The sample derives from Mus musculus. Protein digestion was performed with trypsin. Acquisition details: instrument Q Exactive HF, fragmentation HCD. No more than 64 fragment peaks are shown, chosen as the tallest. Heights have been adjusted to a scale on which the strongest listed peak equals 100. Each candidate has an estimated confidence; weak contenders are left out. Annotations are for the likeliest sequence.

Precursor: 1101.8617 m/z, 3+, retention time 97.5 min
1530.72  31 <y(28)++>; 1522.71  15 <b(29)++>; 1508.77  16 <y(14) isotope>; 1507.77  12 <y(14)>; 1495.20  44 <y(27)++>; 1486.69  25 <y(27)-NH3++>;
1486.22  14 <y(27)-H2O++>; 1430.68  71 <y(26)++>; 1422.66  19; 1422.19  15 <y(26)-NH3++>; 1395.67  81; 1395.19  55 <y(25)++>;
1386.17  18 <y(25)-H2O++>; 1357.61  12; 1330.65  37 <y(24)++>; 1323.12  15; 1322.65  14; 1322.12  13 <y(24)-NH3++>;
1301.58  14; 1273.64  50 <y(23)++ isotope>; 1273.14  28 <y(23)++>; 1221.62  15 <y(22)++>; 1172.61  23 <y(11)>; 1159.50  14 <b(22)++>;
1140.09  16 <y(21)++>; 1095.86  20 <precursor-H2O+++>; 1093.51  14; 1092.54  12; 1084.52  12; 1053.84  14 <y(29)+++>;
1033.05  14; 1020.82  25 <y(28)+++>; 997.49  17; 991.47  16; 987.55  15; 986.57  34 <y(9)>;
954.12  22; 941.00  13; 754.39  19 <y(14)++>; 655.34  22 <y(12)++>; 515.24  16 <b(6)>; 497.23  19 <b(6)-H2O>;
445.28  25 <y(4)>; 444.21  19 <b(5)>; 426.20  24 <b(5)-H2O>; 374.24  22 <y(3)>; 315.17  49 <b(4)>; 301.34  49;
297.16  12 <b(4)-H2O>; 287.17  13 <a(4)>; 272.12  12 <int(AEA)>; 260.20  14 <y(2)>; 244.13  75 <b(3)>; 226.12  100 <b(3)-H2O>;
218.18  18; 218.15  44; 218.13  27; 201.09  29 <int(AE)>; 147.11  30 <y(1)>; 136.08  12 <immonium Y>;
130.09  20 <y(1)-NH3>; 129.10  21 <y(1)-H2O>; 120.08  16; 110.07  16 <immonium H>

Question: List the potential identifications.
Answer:
1) GSVAEAEDCYNTALRLCPTHADSLNNLANIK 0.99